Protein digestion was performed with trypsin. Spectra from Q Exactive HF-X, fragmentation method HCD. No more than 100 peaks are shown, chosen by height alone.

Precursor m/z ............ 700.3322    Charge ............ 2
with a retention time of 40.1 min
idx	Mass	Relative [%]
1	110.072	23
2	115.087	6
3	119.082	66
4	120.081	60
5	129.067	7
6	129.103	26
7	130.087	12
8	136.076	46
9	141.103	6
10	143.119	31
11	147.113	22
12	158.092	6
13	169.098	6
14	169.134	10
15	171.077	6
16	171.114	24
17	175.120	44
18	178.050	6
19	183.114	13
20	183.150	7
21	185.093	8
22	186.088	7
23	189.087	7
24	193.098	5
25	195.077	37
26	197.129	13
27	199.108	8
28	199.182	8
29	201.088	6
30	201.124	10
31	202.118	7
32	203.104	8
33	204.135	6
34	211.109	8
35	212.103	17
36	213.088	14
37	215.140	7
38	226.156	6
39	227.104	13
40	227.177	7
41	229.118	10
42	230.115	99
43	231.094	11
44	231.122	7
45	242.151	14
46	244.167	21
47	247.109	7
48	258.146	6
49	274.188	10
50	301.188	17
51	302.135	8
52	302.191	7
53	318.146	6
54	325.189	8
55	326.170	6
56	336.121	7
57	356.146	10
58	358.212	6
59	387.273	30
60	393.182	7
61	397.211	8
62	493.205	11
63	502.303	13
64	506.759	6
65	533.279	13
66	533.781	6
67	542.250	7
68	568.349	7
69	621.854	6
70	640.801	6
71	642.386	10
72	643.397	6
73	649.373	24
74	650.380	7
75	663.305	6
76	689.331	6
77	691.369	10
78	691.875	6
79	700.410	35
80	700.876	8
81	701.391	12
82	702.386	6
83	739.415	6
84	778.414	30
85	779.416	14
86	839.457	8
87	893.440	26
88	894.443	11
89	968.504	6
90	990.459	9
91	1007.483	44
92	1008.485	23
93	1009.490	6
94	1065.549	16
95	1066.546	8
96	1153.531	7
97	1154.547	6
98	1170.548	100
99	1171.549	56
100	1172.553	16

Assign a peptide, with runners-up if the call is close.
TQYNDEFDLVR (very strong, 99%)

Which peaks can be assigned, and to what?
175.120 y(1), 274.188 y(2), 387.273 y(3), 502.303 y(4), 649.373 y(5), 325.189 y(5)^2, 778.414 y(6), 893.440 y(7), 1007.483 y(8), 1170.548 y(9), 230.115 b(2), 393.182 b(3), 158.092 y(1)-NH3, 990.459 y(8)-NH3, 1153.531 y(9)-NH3, 640.801 y(10)-H2O^2, 212.103 b(2)-H2O, 213.088 b(2)-NH3, 202.118 a(2), 201.124 internal DL-CO, 229.118 internal DL, 120.081 imm(F), 136.076 imm(Y), 650.380 y(5) isotope, 779.416 y(6) isotope, 894.443 y(7) isotope, 1008.485 y(8) isotope, 1009.490 y(8) 2nd isotope, 1171.549 y(9) isotope, 1172.553 y(9) 2nd isotope

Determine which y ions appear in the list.
y1, y2, y3, y4, y5, y6, y7, y8 and y9.

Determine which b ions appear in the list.
b2 and b3.

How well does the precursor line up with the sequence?
From the calculated m/z, 700.3281, an error of +5.9 ppm follows.

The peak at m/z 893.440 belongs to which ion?
At m/z 893.440: y(7), corresponding to the last 7 residues (DEFDLVR), charge 1+.